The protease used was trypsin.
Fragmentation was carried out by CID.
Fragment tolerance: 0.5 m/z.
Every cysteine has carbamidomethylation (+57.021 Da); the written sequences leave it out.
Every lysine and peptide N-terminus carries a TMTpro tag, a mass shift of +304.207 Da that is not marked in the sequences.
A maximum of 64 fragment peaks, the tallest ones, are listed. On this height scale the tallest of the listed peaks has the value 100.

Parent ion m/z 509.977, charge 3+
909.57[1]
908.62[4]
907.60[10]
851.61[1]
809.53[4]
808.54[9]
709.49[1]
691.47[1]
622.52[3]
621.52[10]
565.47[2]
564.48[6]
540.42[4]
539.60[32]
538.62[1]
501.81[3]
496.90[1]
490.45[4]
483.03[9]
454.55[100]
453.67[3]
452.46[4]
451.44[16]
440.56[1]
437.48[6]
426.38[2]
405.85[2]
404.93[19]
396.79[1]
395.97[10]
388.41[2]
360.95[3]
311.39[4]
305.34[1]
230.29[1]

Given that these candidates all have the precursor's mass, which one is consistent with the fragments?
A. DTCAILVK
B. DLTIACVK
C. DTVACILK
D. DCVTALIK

Best fit: C
Series b and y, matched ions: 2 for A, 1 for B, 6 for C and 3 for D.

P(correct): 90%
Next best: DMGTVVLGK, 5%
Peak identities for the first candidate: 454.55 is y5^2+ | 539.60 is b7^2+ | 451.44 is y1 | 483.03 is b6^2+ | 564.48 is y2 | 452.46 is y1 M+1 | 565.47 is y2 M+1 | 691.47 is b4